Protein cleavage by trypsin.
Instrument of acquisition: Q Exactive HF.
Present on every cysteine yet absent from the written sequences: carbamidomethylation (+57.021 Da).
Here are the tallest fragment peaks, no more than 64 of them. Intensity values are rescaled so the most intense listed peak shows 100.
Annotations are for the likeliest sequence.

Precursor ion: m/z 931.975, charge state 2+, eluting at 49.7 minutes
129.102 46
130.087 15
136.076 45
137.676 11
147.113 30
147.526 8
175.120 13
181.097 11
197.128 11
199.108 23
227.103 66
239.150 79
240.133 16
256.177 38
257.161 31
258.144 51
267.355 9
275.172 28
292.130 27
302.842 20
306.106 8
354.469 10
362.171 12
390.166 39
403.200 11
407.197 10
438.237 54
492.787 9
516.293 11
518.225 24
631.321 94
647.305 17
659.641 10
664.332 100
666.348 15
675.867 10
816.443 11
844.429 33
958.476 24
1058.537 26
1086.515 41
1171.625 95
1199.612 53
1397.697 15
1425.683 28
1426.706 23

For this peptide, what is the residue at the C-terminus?
Lysine, symbol K.

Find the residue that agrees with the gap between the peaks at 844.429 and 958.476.
gap=114.047; residue=asparagine (N); residue mass=114.043

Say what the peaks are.
ion	m/z
y1 +K	147.113
y2 +Q	275.172
y3 +Y	438.237
y5 +PE	664.332
b2 +VR	256.177
b4 +PY	516.293
b5 +D	631.321
b8 +GGV	844.429
b9 +N	958.476
b11 +QL	1199.612
y1-H2O	129.102
y1-NH3	130.087
y2-H2O	257.161
y2-NH3	258.144
y5-NH3	647.305
b2-NH3	239.150
a11	1171.625
int(PE-CO)	199.108
int(PE)	227.103
int(YQ)	292.130
int(PEY)	390.166
int(PEYQ)	518.225
imm(Y)	136.076

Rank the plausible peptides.
VRPYDGGVNQLPEYQK (99%)

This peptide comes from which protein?
LPS-assembly protein LptD (imp, B4F2H9, Proteus mirabilis), residues 671 to 686.